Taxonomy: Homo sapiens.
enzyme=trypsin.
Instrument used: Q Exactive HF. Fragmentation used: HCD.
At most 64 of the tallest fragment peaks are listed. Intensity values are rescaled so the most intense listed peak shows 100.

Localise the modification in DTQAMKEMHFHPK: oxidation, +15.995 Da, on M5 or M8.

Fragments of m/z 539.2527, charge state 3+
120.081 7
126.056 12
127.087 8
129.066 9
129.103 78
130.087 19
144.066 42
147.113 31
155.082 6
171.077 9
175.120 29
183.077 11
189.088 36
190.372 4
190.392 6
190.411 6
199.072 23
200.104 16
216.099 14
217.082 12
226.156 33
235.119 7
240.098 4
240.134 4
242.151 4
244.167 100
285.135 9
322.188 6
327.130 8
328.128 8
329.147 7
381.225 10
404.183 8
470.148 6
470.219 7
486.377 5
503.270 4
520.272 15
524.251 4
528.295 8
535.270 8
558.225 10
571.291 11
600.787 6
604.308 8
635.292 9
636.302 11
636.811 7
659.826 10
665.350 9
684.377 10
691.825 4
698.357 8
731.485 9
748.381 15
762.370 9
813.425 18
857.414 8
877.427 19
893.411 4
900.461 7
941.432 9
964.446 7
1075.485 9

The modified residue is M8: DTQAMKEM(+15.99)HFHPK. y8 2+ at 535.270 and y7 at 941.432 can be explained by M8 but not by M5.

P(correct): 99%
Explained peaks:
imm F: 120.081
y1-H2O: 129.103
y1-NH3: 130.087
y1: 147.113
a2: 189.088
b2-H2O: 199.072
b2: 217.082
y2-H2O: 226.156
y2: 244.167
b3-H2O: 327.130
y3: 381.225
y8-CH4SO 2+: 503.270
y4: 528.295
y8 2+: 535.270
y9 2+: 600.787
y10-CH4SO 2+: 604.308
y10 2+: 636.302
y5: 665.350
y11-NH3 2+: 691.825
y7-CH4SO: 877.427
y7: 941.432